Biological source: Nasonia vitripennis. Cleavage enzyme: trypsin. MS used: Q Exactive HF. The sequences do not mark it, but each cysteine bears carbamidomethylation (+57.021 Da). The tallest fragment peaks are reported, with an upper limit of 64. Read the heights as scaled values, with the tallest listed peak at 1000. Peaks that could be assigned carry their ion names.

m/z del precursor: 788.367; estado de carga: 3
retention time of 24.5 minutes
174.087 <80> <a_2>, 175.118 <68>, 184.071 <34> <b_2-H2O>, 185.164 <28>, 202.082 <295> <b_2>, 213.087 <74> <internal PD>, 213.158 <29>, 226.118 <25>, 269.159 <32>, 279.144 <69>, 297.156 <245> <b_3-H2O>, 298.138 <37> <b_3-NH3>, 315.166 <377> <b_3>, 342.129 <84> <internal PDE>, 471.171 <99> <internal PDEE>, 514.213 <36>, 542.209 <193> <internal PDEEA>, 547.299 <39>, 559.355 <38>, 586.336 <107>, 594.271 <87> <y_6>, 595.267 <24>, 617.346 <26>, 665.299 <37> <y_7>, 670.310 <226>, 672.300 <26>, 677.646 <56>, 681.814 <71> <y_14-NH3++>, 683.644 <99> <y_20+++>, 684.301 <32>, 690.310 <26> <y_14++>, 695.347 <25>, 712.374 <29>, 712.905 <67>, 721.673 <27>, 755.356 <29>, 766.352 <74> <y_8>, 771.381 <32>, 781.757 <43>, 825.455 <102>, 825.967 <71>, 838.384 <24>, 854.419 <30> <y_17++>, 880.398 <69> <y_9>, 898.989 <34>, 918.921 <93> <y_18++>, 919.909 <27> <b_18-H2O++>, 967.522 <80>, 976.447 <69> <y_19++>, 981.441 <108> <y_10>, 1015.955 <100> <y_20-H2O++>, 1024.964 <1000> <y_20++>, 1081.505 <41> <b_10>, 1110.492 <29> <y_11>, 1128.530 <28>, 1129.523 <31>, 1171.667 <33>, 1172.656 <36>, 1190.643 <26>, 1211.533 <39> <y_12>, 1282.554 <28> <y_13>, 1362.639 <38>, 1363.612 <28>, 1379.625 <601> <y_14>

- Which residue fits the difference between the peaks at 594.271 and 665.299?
  It works out to 71.028, which fits alanine (A) (residue mass 71.037).

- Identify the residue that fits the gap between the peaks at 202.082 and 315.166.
  Spacing 113.084 -> leucine or isoleucine (L/I), residue mass 113.084.

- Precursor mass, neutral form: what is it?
  The value is 2362.079 Da, the product of (m/z − 1.00728) and 3.

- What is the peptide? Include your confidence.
  NSLPDEEAKPATETNTASSGTDK
Probability: 99%